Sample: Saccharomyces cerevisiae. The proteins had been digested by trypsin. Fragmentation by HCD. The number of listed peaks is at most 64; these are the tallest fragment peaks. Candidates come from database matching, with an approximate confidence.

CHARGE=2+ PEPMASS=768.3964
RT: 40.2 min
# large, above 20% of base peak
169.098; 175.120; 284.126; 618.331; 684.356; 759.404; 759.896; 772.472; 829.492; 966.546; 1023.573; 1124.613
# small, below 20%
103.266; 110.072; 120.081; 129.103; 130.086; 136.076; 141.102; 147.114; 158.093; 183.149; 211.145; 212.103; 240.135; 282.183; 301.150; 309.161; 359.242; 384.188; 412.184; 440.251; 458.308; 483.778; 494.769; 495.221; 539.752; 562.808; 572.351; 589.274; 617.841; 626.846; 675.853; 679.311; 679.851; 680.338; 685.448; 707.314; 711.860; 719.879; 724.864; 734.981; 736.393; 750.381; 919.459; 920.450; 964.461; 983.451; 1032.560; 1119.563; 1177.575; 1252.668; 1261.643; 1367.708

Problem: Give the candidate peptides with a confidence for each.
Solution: {"PADQTGHGSLNVALR": "high"}

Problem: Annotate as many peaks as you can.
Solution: y1 = 175.120, y3 = 359.242, y4 = 458.308, y5 = 572.351, y6 = 685.448, y7 = 772.472, y8 = 829.492, y9 = 966.546, y9^2 = 483.778, y10 = 1023.573, y11 = 1124.613, y11^2 = 562.808, y12 = 1252.668, y12^2 = 626.846, y13 = 1367.708, y13^2 = 684.356, y14^2 = 719.879, b2 = 169.098, b3 = 284.126, b4 = 412.184, b7 = 707.314, b10 = 964.461, b11^2 = 539.752, b12 = 1177.575, y1-NH3 = 158.093, y12-H2O^2 = 617.841, y12-NH3^2 = 618.331, y13-NH3^2 = 675.853, b5-H2O = 495.221, a2 = 141.102, a4 = 384.188, precursor-H2O^2 = 759.404, precursor-NH3^2 = 759.896, immonium H = 110.072

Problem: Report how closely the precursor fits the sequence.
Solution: -4.5 ppm, based on a calculated m/z of 768.3999.

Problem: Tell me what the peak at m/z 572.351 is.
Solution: Peak at m/z 572.351, assigned y5: the last 5 residues (NVALR), charge 1+.